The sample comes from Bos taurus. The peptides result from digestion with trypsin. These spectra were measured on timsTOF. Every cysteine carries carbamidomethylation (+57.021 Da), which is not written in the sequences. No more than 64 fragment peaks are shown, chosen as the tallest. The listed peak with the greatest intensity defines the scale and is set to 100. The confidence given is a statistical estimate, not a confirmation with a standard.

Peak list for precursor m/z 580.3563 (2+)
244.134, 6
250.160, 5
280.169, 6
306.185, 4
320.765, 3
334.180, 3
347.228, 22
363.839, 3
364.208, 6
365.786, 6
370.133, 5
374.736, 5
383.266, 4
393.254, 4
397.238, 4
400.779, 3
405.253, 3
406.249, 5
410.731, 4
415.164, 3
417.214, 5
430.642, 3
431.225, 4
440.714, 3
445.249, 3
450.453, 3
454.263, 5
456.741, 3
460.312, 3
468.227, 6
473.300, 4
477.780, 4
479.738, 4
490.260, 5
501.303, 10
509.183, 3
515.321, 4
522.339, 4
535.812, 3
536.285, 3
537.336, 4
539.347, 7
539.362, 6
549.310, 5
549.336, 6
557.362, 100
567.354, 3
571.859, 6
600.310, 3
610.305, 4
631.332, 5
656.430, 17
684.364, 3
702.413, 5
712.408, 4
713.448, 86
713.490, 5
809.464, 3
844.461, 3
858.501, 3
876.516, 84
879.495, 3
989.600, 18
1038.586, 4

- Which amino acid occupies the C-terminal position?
  That is lysine (K).

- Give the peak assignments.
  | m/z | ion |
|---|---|
| 347.23 | y3+ |
| 460.31 | y4+ |
| 557.36 | y5+ |
| 656.43 | y6+ |
| 713.45 | y7+ |
| 876.52 | y8+ |
| 989.60 | y9+ |
| 858.50 | y8-H2O+ |
| 417.21 | internal YGVP |

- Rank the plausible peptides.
  #1 GLLYGVPISLK - 0.99

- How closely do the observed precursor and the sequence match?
  Theoretical m/z = 580.3579, thus error = -2.8 ppm.

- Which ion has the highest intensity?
  The m/z 557.362 peak is y5+, meaning the last 5 residues (PISLK), charge 1+.

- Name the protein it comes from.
  Fatty-acid amide hydrolase 1 (LOC513210, A0AAA9TE34), residues 137 to 147.

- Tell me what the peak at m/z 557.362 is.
  The ion y5+ accounts for m/z 557.362: the last 5 residues (PISLK), charge 1+.